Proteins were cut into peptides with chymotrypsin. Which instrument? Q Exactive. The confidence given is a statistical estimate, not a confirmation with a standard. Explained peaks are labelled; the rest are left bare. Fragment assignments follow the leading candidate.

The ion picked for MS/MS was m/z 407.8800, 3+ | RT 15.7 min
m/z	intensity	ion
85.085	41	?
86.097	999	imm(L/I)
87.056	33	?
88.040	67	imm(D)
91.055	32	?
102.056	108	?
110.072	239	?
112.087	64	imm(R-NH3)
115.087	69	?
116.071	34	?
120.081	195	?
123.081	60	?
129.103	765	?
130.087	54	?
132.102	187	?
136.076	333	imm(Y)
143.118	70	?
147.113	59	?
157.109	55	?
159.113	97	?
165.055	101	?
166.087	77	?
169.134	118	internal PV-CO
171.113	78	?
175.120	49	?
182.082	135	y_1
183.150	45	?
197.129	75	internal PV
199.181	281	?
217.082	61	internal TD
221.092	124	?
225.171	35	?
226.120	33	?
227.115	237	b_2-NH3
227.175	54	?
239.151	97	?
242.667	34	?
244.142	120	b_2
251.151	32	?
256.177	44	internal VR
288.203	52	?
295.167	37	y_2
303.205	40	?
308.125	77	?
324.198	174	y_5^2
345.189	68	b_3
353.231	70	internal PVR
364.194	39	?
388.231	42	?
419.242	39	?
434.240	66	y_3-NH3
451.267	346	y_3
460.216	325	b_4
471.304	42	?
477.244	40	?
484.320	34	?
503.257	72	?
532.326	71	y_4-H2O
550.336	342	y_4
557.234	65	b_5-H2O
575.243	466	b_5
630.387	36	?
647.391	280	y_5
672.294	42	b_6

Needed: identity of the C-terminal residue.
Tyrosine (Y).

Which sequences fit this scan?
{"SRTDDPVRLY": "99%"}

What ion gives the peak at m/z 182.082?
m/z 182.082, ion y_1, the last residue (Y), charge 1+.

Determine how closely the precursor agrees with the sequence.
The m/z calculates to 407.8789, so the error is +2.6 ppm.

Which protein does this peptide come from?
RNA polymerase sigma factor SigA (rpoD, A0A0K2G9K6), residues 101 to 110.

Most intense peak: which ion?
It is imm(L/I) at m/z 86.097: the immonium ion of leucine or isoleucine.